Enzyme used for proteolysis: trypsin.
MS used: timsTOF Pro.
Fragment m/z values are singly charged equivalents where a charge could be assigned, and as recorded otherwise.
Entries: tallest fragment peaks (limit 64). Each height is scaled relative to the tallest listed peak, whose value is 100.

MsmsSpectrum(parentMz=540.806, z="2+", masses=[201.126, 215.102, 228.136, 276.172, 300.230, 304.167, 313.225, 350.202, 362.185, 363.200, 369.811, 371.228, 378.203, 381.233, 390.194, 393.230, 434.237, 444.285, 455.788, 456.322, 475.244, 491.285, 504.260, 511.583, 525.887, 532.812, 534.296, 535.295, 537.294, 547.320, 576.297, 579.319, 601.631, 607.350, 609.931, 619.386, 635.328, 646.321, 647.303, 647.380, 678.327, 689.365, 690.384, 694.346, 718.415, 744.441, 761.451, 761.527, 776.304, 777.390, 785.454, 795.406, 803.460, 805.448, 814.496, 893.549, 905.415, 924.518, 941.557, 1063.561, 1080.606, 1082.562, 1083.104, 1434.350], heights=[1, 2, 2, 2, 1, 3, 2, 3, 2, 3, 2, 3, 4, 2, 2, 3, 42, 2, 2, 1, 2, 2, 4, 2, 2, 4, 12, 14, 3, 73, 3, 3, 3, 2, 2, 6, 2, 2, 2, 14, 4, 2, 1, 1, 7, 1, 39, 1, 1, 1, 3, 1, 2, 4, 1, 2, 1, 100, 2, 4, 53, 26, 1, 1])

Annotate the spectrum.
363.20 is y3 +STR, 434.24 is y4 +A, 547.32 is y5 +I, 761.45 is y6 +K[hydroxyisobutyryl], 381.23 is y6²⁺, 924.52 is y7 +Y, 534.30 is b4, 647.38 is b5 +I, 718.42 is b6 +A, 805.45 is b7 +S, 619.39 is a5, 1080.61 is p, 378.20 is YK[hydroxyisobutyryl] internal, 491.29 is YK[hydroxyisobutyryl]I internal

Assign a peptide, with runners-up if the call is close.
{"GVYK[hydroxyisobutyryl]IASTR": "90%"}